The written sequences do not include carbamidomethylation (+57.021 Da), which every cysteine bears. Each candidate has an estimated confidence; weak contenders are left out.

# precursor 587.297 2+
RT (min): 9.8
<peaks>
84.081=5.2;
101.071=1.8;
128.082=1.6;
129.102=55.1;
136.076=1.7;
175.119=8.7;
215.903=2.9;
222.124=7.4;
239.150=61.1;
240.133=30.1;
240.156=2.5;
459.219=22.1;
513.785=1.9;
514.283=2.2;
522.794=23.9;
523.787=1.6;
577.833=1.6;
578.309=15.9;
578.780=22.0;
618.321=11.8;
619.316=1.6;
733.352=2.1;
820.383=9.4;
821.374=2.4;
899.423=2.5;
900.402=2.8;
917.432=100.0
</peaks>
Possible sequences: {"QKPSDNELSR": "almost certain, 99%"}
PTMs: none
Cleavages seen: 5 of 9
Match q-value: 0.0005
Source protein: Uncharacterized protein (FRAAL0371, Q0RTQ1)
Organism: Frankia alni
Order taken from the database: Q1-K2, N6-S9
Annotation:
immonium K-NH3	84.081
a1	101.071
y1	175.119
b2-H2O	239.150
b2-NH3	240.133
y8++	459.219
parent-NH3++	578.780
y5	618.321
y6	733.352
y7	820.383
y8-H2O	899.423
y8-NH3	900.402
y8	917.432

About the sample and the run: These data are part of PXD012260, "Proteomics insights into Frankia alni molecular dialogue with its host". Source organism: Frankia alni ACN14a. Recorded for this sample: strain: ACN14a. Proteins were proteolysed with trypsin. MS/MS acquired on Q Exactive.